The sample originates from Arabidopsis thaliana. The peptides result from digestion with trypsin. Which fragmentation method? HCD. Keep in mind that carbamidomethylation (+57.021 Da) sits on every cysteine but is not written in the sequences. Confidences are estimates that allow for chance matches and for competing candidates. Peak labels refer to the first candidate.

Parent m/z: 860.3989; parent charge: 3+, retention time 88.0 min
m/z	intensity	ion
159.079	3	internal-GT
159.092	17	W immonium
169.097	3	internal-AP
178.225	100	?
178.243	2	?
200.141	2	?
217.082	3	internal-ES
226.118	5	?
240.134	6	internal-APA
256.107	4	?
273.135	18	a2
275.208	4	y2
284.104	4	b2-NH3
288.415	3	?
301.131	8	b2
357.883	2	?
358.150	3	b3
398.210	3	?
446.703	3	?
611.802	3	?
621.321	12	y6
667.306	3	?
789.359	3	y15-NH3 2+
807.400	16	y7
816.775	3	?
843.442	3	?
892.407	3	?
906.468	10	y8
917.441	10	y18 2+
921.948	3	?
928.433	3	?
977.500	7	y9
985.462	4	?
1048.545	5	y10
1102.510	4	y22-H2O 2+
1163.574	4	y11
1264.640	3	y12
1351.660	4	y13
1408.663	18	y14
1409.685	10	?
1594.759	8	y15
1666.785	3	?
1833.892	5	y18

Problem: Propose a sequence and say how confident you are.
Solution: NWGTESAPAAWGSTDAAVWGSSDKK
Probability: 99%

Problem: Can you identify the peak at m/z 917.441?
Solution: m/z 917.441: y18 2+, the last 18 residues (PAAWGSTDAAVWGSSDKK), charge 2+.